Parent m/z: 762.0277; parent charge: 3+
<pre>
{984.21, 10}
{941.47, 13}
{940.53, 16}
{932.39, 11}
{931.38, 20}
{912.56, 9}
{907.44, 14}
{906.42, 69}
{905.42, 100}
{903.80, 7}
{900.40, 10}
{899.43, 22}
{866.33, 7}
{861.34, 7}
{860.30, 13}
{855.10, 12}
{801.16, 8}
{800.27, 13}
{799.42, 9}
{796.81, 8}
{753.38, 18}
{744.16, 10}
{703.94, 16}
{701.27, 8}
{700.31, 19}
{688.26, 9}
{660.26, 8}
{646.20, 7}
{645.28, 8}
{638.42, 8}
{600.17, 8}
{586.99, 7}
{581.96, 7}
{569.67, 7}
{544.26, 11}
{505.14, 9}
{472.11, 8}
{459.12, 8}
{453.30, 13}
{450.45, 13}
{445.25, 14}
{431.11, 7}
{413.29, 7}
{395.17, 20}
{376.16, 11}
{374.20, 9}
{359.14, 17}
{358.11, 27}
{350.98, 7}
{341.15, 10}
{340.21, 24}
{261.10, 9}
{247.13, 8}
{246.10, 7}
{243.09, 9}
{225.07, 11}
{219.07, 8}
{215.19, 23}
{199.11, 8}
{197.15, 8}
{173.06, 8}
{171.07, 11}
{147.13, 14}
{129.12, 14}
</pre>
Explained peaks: 129.12 (y1-H2O); 147.13 (y1); 199.11 (b2-H2O); 246.10 (y2); 505.14 (b10++); 581.96 (y10++); 638.42 (y11++); 703.94 (y12++); 753.38 (y13++); 796.81 (y14++); 860.30 (b9-H2O); 861.34 (b9-H2O 13C); 940.53 (y17++); 984.21 (y18++)
Putative peptide: ESTSGDDSVMIEC(+57.02)SAKDILVK (99%)
Calculated mass: 2283.0610 Da
Intensity explained: 18%
Bonds covered: 9 of 20
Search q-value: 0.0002
From protein: Heat shock 70 kDa protein 14 (Hspa14, Q99M31)
Location: 382-402
Measured neutral mass: 2283.061 Da

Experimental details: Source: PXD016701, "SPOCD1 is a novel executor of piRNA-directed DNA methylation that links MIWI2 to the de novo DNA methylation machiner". Taxonomy: Mus musculus. The study asks how the piRNA-guided protein MIWI2 directs de novo DNA methylation of young transposable elements in male foetal germ cells. Anti-HA affinity purifications from foetal testes of mice carrying HA-tagged SPOCD1 were compared with the same purification from wild-type testes to find SPOCD1-associated proteins, with lysates treated with benzonase. Sample conditions: material: foetal testis; time: embryonic day 16.5; genotype: Spocd1 HA-tagged (Spocd1HA/+); treatment: benzonase; extract: anti-HA immunoprecipitation. Cleaved with trypsin. Fragmentation: HCD; instrument: Orbitrap Fusion Lumos. Fragment tolerance: 0.5 m/z.